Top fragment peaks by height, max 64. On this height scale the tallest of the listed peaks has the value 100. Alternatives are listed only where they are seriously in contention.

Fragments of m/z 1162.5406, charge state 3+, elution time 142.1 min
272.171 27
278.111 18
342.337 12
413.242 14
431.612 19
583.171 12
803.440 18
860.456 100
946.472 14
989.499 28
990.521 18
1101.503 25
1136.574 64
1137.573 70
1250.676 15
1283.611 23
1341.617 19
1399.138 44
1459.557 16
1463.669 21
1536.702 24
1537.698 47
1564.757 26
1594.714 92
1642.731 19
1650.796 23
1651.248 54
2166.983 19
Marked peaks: none made
Putative peptide: none found
Measured neutral mass: 3484.600 Da

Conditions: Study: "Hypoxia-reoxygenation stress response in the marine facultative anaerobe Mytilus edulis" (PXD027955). The sample derives from Mytilus edulis. Recorded for this sample: material: digestive gland mitochondria; extract: phosphoprotein enrichment; treatment: hypoxia-reoxygenation (10 min anoxia, 15 min reoxygenation). The protein sample was treated with trypsin for digestion. Recorded on Q Exactive.